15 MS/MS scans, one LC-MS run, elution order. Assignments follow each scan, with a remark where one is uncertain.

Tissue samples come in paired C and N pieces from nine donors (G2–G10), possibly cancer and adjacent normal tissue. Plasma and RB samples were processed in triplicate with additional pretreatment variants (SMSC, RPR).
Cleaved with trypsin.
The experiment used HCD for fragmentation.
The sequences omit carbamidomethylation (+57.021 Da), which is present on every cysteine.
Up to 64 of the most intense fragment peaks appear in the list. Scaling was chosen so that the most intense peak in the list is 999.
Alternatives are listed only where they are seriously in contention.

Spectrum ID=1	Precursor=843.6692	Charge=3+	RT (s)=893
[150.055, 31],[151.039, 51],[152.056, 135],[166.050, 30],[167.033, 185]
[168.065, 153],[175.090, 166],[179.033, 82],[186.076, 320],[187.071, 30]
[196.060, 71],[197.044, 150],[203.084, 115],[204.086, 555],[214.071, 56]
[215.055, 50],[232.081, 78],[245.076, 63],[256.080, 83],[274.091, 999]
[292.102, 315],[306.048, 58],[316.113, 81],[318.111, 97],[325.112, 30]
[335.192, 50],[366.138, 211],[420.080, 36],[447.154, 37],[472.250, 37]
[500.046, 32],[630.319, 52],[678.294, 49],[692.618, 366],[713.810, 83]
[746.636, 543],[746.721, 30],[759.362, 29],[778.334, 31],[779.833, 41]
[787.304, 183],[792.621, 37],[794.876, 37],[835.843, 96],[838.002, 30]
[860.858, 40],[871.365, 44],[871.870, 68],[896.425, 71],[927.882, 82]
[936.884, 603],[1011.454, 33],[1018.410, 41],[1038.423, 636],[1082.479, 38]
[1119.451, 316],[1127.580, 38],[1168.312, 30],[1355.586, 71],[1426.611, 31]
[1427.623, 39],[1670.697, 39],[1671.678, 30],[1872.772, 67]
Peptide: MADEAGSEADHEGTHSTK plus O-linked sugar of composition HexNAc1Hex1NeuAc1 (+656.228 Da), site not determined, probability 0.90
Ions assigned: 335.192 y(3) +STK, 472.250 y(4) +H, 630.319 y(6) +GT, 759.362 y(7) +E, 896.425 y(8) +H, 1011.454 y(9) +D, 1082.479 y(10) +A, 1355.586 y(13) +GSE, 678.294 y(13)(2+), 1426.611 y(14) +A, 713.810 y(14)(2+), 778.334 y(15)(2+) +E, 1670.697 y(16) +D, 835.843 y(16)(2+), 871.365 y(17)(2+) +A, 203.084 b(2) +MA, 318.111 b(3) +D, 447.154 b(4) +E, 175.090 a(2), 168.065 ox HexNAc-2H2O, 186.076 ox HexNAc-H2O, 204.086 ox HexNAc, 274.091 ox NeuAc-H2O, 292.102 ox NeuAc, 366.138 ox HexHexNAc, 692.618 Y1(3+), 936.884 Y0(2+), 1038.423 Y1(2+), 1872.772 Y0, 187.071 internal AD, 245.076 internal DE, 316.113 internal ADE, 871.870 y(17)(2+) isotope, 1427.623 y(14) isotope

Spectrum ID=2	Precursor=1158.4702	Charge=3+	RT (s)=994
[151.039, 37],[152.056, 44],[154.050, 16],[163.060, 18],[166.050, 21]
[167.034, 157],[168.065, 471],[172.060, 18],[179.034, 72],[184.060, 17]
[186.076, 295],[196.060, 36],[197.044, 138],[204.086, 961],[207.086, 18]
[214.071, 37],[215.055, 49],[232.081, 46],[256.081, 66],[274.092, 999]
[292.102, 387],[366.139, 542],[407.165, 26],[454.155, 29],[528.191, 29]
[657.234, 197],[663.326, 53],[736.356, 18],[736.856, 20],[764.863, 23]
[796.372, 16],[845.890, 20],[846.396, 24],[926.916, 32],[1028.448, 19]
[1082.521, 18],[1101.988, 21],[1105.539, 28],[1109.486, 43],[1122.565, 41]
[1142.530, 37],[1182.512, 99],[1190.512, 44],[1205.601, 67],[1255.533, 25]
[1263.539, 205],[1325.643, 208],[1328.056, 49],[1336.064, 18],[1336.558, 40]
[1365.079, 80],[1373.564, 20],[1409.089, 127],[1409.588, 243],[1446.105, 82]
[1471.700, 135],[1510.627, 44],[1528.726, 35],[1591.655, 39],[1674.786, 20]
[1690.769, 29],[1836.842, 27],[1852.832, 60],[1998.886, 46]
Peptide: not identified

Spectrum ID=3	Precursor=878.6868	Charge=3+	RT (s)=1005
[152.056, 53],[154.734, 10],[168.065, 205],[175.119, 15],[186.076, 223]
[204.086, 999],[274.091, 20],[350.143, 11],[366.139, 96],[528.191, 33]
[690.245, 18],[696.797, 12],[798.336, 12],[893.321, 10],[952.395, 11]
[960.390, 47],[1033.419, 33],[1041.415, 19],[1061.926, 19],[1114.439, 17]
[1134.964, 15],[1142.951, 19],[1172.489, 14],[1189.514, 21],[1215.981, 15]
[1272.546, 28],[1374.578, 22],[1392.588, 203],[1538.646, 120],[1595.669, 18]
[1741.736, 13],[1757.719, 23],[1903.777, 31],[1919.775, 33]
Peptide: none found

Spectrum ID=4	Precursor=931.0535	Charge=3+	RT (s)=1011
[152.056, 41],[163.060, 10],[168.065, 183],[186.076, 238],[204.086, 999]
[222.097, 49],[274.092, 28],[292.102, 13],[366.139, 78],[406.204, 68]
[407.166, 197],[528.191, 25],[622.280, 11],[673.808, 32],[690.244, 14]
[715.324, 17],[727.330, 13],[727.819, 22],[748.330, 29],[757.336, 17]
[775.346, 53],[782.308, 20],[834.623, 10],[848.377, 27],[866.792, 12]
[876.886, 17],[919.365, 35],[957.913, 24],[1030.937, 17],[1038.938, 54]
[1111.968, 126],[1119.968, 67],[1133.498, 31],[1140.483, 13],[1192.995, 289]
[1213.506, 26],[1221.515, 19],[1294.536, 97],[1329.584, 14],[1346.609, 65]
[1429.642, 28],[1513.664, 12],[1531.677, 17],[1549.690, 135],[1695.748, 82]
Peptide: NVTLHCTDGSSR with an N-glycan of about 1445 Da, composition not settled, probability 0.90
Ions assigned: 406.204 y(4), 622.280 y(6) +TD, 782.308 y(7) +C, 919.365 y(8) +H, 1133.498 y(10) +TL, 168.065 ox HexNAc-2H2O, 186.076 ox HexNAc-H2O, 204.086 ox HexNAc, 366.139 ox HexHexNAc, 528.191 ox Hex2HexNAc, 673.808 Y0(2+), 775.346 Y1(2+), 848.377 Y1+Fuc(2+), 876.886 Y2(2+), 957.913 Y3(2+), 1038.938 Y4(2+), 1119.968 Y5(2+), 1346.609 Y0, 1549.690 Y1, 1695.748 Y1+Fuc

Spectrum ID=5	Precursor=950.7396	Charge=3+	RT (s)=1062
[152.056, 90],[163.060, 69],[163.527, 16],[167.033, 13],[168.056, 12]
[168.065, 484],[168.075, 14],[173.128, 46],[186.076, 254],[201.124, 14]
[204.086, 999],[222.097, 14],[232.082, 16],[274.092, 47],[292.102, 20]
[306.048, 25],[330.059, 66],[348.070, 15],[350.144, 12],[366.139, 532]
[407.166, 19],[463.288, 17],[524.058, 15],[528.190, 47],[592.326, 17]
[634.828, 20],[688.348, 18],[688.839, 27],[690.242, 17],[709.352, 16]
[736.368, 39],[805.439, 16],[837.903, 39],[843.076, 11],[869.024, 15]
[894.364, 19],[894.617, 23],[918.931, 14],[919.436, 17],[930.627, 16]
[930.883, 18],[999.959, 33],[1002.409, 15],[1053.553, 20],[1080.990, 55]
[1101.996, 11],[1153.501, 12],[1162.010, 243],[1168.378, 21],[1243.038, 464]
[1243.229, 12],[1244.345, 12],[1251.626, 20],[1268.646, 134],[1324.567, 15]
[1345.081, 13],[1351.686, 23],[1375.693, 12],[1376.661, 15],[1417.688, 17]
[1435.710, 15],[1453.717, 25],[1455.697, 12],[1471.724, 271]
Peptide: NTTFNVESTKK carrying about 1582 Da of N-glycan of unsettled composition, probability 0.90
Ions assigned: 463.288 y(4), 592.326 y(5) +E, 805.439 y(7) +NV, 1053.553 y(9) +TF, 168.065 ox HexNAc-2H2O, 186.076 ox HexNAc-H2O, 204.086 ox HexNAc, 366.139 ox HexHexNAc, 528.190 ox Hex2HexNAc, 634.828 Y0(2+), 736.368 Y1(2+), 837.903 Y2(2+), 918.931 Y3(2+), 999.959 Y4(2+), 1080.990 Y5(2+), 1268.646 Y0, 1471.724 Y1, 919.436 Y3(2+) isotope

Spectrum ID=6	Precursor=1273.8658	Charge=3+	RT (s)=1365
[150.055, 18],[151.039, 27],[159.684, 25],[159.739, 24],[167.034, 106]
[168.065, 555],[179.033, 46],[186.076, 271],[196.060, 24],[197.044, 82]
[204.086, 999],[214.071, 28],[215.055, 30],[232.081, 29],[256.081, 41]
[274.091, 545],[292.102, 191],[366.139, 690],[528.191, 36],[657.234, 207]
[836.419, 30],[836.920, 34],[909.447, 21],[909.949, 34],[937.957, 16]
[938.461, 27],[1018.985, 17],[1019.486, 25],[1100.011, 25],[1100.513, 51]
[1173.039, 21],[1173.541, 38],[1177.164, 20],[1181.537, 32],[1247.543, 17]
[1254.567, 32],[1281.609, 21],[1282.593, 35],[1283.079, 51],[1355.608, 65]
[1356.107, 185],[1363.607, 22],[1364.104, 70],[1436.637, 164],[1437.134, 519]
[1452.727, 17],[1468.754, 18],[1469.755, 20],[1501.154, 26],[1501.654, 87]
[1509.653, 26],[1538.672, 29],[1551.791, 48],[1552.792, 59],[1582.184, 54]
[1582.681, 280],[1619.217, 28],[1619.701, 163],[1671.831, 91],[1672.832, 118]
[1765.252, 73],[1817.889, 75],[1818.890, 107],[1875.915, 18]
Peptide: not identified

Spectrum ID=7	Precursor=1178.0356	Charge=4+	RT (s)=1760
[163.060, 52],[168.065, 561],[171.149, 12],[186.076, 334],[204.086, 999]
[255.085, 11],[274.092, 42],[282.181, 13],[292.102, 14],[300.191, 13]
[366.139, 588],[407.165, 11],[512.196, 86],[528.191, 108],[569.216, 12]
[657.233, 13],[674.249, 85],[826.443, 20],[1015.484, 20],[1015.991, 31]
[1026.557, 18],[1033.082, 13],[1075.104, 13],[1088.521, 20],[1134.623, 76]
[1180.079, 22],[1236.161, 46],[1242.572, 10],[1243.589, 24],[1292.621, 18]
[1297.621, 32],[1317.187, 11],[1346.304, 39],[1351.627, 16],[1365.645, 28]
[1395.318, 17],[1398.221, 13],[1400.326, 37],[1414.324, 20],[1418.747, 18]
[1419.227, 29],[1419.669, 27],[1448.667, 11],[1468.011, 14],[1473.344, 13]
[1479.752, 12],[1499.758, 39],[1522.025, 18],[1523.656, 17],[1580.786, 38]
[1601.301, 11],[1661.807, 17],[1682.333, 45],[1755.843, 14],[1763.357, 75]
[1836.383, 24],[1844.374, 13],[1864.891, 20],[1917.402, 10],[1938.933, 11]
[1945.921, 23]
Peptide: no reliable match

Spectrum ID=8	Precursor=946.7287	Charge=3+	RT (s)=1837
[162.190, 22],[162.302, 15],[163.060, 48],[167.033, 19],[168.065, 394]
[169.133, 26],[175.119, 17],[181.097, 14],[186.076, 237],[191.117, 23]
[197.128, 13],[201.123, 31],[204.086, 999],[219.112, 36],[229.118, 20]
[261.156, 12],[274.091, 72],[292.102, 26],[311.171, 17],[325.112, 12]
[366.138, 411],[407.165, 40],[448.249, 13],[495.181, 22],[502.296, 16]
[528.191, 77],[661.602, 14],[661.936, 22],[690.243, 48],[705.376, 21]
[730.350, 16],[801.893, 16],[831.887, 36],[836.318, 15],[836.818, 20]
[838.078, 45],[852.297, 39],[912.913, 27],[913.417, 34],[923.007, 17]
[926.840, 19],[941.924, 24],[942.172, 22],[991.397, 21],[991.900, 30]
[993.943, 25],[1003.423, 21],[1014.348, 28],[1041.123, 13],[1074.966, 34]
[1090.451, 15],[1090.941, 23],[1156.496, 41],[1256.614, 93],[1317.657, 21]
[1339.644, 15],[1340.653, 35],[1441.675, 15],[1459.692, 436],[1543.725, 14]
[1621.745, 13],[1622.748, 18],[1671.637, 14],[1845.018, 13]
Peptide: DIYTFDGALNK plus an N-glycan near 1582 Da; its composition is open, probability 0.90
Ions assigned: 261.156 y(2) +NK, 502.296 y(5) +GAL, 229.118 b(2) +DI, 201.123 a(2), 168.065 ox HexNAc-2H2O, 186.076 ox HexNAc-H2O, 204.086 ox HexNAc, 366.138 ox HexHexNAc, 528.191 ox Hex2HexNAc, 730.350 Y1(2+), 831.887 Y2(2+), 912.913 Y3(2+), 993.943 Y4(2+), 1074.966 Y5(2+), 1256.614 Y0, 1459.692 Y1, 913.417 Y3(2+) isotope

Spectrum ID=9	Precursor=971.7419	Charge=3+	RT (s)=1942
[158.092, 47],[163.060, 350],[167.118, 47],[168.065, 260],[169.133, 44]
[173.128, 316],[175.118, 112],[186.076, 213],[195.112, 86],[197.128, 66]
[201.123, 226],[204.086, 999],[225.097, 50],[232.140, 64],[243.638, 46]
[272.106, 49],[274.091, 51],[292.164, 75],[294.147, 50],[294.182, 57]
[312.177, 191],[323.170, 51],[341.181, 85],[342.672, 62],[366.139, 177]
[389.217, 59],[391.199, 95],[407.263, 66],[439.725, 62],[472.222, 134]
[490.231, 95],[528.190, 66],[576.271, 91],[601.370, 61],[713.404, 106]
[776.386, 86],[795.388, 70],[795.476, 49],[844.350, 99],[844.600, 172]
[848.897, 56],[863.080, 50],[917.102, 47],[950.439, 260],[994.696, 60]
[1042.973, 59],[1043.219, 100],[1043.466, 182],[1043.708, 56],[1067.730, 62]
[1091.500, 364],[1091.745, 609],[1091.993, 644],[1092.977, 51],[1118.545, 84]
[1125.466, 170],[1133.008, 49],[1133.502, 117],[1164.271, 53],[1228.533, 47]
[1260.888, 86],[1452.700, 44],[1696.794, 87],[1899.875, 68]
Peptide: N[Glycan:HexNAc2Hex5]MSFVNDLTVTQDGR, probability 0.90
Modifications: an N-glycan of composition HexNAc2Hex5 on N1
Chemical formula: C116H189N23O61S
Explained intensity: 33%
Cleavages seen: 5 of 14
Order taken from the database: N1-V5, N6-L8, T9-V10, T11-D13
Ions assigned: 175.118 y(1) +R, 232.140 y(2) +G, 576.271 y(5) +TQD, 776.386 y(7) +TV, 1118.545 y(10) +NDL, 158.092 y(1)-NH3, 168.065 ox HexNAc-2H2O, 186.076 ox HexNAc-H2O, 204.086 ox HexNAc, 366.139 ox HexHexNAc, 528.190 ox Hex2HexNAc, 848.897 Y0(2+), 950.439 Y1(2+), 1133.008 Y3(2+), 1696.794 Y0, 1899.875 Y1, 1133.502 Y3(2+) isotope

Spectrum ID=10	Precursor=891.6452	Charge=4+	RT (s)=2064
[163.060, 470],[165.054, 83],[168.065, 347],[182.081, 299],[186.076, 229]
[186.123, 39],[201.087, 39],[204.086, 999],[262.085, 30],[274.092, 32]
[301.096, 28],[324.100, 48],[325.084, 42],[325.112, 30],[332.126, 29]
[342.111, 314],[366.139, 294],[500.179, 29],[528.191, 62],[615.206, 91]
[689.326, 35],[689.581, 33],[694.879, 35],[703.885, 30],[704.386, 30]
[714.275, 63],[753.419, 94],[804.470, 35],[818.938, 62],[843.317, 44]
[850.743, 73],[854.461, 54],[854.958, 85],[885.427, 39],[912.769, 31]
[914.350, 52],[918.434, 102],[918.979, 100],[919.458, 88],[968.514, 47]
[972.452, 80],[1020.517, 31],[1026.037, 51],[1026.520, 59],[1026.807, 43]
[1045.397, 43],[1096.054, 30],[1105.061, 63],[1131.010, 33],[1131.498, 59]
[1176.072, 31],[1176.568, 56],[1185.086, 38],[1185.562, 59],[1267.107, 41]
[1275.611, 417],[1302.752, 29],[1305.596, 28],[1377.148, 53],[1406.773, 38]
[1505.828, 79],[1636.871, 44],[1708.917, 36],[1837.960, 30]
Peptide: LAGKPTHVN[Glycan:HexNAc2Hex5]VSVVMAEVDGTCY, probability 0.90
Modifications: an N-glycan of composition HexNAc2Hex5 on N9
Chemical formula: C147H239N29O68S2
Explained intensity: 63%
Cleavages seen: 9 of 21
Order taken from the database: L1-V8, N9-V13, G19-T20
Ions assigned: 182.081 y(1) +Y, 342.111 y(2) +C, 500.179 y(4) +GT, 615.206 y(5) +D, 714.275 y(6) +V, 843.317 y(7) +E, 914.350 y(8) +A, 1045.397 y(9) +M, 804.470 b(8), 1302.752 b(13), 324.100 y(2)-H2O, 168.065 ox HexNAc-2H2O, 186.076 ox HexNAc-H2O, 204.086 ox HexNAc, 366.139 ox HexHexNAc, 528.191 ox Hex2HexNAc, 850.743 Y1(3+), 918.434 Y2(3+), 972.452 Y3(3+), 1275.611 Y1(2+), 1377.148 Y2(2+), 186.123 internal GK, 201.087 internal AE, 262.085 internal TC, 332.126 internal MAE

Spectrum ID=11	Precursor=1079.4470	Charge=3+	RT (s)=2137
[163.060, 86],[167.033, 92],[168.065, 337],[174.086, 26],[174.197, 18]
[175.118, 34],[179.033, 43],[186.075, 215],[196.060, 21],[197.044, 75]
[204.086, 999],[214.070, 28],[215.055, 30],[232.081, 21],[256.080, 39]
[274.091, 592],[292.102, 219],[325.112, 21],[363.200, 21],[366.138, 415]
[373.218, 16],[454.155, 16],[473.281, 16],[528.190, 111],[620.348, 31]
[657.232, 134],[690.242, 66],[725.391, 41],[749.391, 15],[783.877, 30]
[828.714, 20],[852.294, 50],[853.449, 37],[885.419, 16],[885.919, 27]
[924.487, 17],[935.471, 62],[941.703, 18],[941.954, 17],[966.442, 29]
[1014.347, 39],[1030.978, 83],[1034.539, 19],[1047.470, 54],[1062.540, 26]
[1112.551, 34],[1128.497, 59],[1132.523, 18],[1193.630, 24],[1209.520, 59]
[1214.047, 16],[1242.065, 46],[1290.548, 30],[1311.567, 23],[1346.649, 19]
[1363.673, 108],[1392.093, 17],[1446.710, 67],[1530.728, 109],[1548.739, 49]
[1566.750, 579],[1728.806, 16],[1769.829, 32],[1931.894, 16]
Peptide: N[Glycan:HexNAc3Hex6NeuAc1]NTVWEFANIR, probability 0.90
Modifications: an N-glycan of composition HexNAc3Hex6NeuAc1 on N1
Chemical formula: C132H206N22O71
Explained intensity: 74%
Cleavages seen: 6 of 10
Order taken from the database: N1-T3, A8-I10
Ions assigned: 175.118 y(1) +R, 473.281 y(4) +ANI, 620.348 y(5) +F, 749.391 y(6) +E, 935.471 y(7) +W, 1034.539 y(8) +V, 168.065 ox HexNAc-2H2O, 186.075 ox HexNAc-H2O, 204.086 ox HexNAc, 274.091 ox NeuAc-H2O, 292.102 ox NeuAc, 366.138 ox HexHexNAc, 528.190 ox Hex2HexNAc, 657.232 ox HexHexNAcNeuAc, 783.877 Y1(2+), 885.419 Y2(2+), 966.442 Y3(2+), 1047.470 Y4(2+), 1128.497 Y5(2+), 1363.673 Y0, 1566.750 Y1, 1769.829 Y2, 1931.894 Y3, 885.919 Y2(2+) isotope

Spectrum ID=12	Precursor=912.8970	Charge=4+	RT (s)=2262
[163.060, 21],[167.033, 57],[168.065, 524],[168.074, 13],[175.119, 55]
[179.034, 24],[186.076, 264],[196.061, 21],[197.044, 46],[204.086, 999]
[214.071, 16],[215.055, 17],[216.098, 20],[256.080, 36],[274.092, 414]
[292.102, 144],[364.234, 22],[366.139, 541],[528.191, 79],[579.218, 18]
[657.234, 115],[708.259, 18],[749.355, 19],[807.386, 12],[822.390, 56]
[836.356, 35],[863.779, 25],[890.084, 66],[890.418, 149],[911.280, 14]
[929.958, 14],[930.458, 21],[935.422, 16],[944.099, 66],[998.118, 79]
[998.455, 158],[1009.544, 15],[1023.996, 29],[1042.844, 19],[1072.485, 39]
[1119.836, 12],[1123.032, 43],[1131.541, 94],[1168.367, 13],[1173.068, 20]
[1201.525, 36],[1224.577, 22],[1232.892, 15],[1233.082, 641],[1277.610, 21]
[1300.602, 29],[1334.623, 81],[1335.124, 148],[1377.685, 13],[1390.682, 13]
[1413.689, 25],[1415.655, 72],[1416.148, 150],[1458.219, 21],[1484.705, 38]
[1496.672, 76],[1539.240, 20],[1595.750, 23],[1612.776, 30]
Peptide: TN[Glycan:HexNAc3Hex3NeuAc1]STFVQALVEHVKEECDR, probability 0.90
Modifications: an N-glycan of composition HexNAc3Hex3NeuAc1 on N2
Chemical formula: C148H238N32O72S
Explained intensity: 90%
Cleavages seen: 13 of 18
Order taken from the database: T1-N2, S3-T4, F5-V6, E16-D18
Ions assigned: 175.119 y(1) +R, 579.218 y(4) +ECD, 708.259 y(5) +E, 836.356 y(6) +K, 935.422 y(7) +V, 1072.485 y(8) +H, 1201.525 y(9) +E, 1300.602 y(10) +V, 1413.689 y(11) +L, 1484.705 y(12) +A, 1612.776 y(13) +Q, 929.958 y(15)(2+) +FV, 1023.996 y(17)(2+) +ST, 216.098 b(2) +TN, 1595.750 y(13)-NH3, 168.065 ox HexNAc-2H2O, 186.076 ox HexNAc-H2O, 204.086 ox HexNAc, 274.092 ox NeuAc-H2O, 292.102 ox NeuAc, 366.139 ox HexHexNAc, 528.191 ox Hex2HexNAc, 657.234 ox HexHexNAcNeuAc, 822.390 Y1(3+), 890.084 Y2(3+), 944.099 Y3(3+), 998.118 Y4(3+), 1131.541 Y0(2+), 1233.082 Y1(2+), 1334.623 Y2(2+), 1415.655 Y3(2+), 1496.672 Y4(2+), 890.418 Y2(3+) isotope, 930.458 y(15)(2+) isotope, 998.455 Y4(3+) isotope, 1335.124 Y2(2+) isotope, 1416.148 Y3(2+) isotope

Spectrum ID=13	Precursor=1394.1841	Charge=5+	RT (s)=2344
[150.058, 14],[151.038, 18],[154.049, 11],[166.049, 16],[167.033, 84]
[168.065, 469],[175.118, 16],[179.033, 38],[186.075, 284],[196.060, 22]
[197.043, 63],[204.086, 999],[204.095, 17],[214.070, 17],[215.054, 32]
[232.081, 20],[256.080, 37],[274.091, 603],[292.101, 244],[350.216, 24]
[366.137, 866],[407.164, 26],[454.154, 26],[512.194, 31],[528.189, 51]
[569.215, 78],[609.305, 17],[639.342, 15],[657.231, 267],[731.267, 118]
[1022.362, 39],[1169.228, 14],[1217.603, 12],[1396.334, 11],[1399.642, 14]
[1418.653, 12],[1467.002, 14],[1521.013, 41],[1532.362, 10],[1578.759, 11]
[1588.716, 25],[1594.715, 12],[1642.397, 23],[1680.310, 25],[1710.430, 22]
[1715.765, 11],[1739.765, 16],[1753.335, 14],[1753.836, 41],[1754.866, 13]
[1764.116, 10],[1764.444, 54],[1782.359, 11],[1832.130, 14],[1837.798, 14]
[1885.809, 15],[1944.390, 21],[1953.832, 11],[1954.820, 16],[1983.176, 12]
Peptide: no confident match

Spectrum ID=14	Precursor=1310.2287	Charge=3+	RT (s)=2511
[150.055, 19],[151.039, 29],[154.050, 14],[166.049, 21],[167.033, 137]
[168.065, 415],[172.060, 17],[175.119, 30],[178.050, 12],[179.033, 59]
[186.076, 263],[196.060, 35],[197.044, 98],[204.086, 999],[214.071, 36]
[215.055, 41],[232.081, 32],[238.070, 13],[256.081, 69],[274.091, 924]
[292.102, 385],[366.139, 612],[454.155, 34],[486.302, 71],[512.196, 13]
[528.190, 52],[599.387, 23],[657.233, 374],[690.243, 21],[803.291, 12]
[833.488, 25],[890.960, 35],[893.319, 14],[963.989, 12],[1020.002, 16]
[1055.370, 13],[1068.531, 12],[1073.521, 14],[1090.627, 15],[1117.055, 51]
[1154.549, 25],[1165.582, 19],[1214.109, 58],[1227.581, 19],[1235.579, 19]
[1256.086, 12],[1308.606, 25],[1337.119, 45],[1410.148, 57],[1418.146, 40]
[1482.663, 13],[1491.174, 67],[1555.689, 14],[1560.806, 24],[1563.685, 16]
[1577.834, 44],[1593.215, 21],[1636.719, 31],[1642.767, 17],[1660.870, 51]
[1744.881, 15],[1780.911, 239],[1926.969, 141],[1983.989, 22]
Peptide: MIEN[Glycan:HexNAc4Hex5Fuc1NeuAc2]GSLSFLPTLR, probability 0.90
Modifications: an N-glycan of composition HexNAc4Hex5Fuc1NeuAc2 on N4
Chemical formula: C160H262N24O86S
Explained intensity: 78%
Cleavages seen: 5 of 13
Order taken from the database: M1-N4, G5-L7, S8-F9, P11-L13
Ions assigned: 175.119 y(1) +R, 486.302 y(4) +PTL, 599.387 y(5) +L, 833.488 y(7) +SF, 1090.627 y(10) +GSL, 168.065 ox HexNAc-2H2O, 186.076 ox HexNAc-H2O, 204.086 ox HexNAc, 274.091 ox NeuAc-H2O, 292.102 ox NeuAc, 366.139 ox HexHexNAc, 512.196 ox HexHexNAcFuc, 528.190 ox Hex2HexNAc, 657.233 ox HexHexNAcNeuAc, 890.960 Y1(2+), 963.989 Y1+Fuc(2+), 1073.521 Y3(2+), 1154.549 Y4(2+), 1235.579 Y5(2+), 1577.834 Y0, 1780.911 Y1, 1926.969 Y1+Fuc, 1983.989 Y2

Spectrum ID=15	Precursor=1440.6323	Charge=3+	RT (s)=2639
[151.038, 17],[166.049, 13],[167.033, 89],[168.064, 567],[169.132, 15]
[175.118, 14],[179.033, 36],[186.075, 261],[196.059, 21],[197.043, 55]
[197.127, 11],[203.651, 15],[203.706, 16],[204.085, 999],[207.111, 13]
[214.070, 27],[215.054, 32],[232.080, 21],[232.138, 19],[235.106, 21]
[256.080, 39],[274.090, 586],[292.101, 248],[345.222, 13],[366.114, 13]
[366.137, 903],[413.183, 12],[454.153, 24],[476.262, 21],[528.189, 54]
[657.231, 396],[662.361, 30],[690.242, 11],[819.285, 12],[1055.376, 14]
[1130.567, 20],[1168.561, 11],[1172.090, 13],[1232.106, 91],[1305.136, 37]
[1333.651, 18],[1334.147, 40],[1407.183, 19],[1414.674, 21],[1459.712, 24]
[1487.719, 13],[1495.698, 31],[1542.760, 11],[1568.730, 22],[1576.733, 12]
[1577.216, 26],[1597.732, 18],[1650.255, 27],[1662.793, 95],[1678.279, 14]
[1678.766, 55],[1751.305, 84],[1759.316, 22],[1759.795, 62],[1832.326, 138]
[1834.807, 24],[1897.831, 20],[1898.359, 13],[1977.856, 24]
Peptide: AYIQEFQEFSKN[Glycan:HexNAc4Hex5Fuc1NeuAc1]ISVMLGR, probability 0.90
Modifications: an N-glycan of composition HexNAc4Hex5Fuc1NeuAc1 on N12
Chemical formula: C181H287N31O87S
Explained intensity: 78%
Cleavages seen: 6 of 18
Order taken from the database: A1-Y2, I3-I13, S14-V15
Ions assigned: 175.118 y(1) +R, 232.138 y(2) +G, 345.222 y(3) +L, 476.262 y(4) +M, 662.361 y(6) +SV, 235.106 b(2) +AY, 207.111 a(2), 168.064 ox HexNAc-2H2O, 186.075 ox HexNAc-H2O, 204.085 ox HexNAc, 274.090 ox NeuAc-H2O, 292.101 ox NeuAc, 366.137 ox HexHexNAc, 528.189 ox Hex2HexNAc, 657.231 ox HexHexNAcNeuAc, 1130.567 Y0(2+), 1232.106 Y1(2+), 1305.136 Y1+Fuc(2+), 1333.651 Y2(2+), 1414.674 Y3(2+), 1495.698 Y4(2+), 1576.733 Y5(2+), 1334.147 Y2(2+) isotope